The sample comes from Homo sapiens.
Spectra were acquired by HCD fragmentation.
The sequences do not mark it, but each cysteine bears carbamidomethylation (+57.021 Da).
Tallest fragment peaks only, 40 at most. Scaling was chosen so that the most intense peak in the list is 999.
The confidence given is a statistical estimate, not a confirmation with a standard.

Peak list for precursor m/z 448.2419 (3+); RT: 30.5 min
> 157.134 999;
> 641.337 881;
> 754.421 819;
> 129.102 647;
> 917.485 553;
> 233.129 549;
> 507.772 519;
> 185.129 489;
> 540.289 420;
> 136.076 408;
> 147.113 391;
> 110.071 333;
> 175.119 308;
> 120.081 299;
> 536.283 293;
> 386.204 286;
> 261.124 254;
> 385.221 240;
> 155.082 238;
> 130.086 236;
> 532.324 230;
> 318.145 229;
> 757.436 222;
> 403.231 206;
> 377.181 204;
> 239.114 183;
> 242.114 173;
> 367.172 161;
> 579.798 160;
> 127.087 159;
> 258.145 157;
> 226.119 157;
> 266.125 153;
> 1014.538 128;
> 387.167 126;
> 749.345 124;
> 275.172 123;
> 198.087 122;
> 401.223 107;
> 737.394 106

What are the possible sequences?
LASGPYLTHQQK
How sure: 99%
Competing matches: n/a

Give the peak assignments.
110.07: imm H
127.09: int(GP-CO)
129.10: y1-H2O+
130.09: y1-NH3+
136.08: imm Y
147.11: y1+
155.08: int(GP)
157.13: a2+
185.13: b2+
233.13: int(PY-CO)
239.11: int(TH)
242.11: int(SGP)
258.15: y2-NH3+
261.12: int(PY)
266.13: int(HQ)
275.17: y2+
318.15: int(GPY)
367.17: int(THQ)
385.22: y3-H2O+
386.20: y3-NH3+
403.23: y3+
507.77: y8++
536.28: y9++
540.29: y4+
579.80: y10++
641.34: y5+
737.39: y6-NH3+
754.42: y6+
917.49: y7+
1014.54: y8+